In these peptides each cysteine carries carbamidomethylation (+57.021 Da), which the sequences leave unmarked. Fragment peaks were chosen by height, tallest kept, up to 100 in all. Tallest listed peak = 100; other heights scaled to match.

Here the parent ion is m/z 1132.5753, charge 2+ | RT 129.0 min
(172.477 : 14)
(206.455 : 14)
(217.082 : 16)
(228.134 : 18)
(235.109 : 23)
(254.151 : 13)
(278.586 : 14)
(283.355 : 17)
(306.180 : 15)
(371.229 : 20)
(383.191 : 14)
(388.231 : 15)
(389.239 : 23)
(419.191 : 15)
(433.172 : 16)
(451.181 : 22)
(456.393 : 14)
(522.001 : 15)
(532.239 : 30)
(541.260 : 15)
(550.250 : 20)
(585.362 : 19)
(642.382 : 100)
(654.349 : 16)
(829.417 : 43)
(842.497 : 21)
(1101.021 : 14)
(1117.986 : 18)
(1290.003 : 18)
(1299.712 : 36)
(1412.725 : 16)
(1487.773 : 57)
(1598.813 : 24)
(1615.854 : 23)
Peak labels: int(SE) (217.08), int(VQ) (228.13), int(SF) (235.11), int(GPV) (254.15), a3 (306.18), y3-H2O (371.23), int(GPVE) (383.19), y3 (389.24), int(SFSE) (451.18), b5-H2O (532.24), b5 (550.25), y5 (585.36), y6 (642.38), y8 (842.50), y12 (1299.71), y14 (1487.77), y15-NH3 (1598.81)
First choice: VSFSEVQGMTELNSIGPVEIK (probable)
Mods: none | Chemical formula: C99H162N24O34S | Share of listed intensity explained: 61% | Backbone bonds with an ion: 7 of 20 | Neutral mass: 2263.136 Da | Residues the ladder does not order: V1-E5, V6-Q7, G8-M9, T10-N13, S14-I15, P17-V18, E19-K21

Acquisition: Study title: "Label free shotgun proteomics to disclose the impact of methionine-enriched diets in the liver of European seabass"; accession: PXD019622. The sample analysed here came from Dicentrarchus labrax. Conditions of this sample: material: liver; time: 85 days of feeding. Proteins were subjected to digestion with trypsin. Instrument for these spectra: Q Exactive.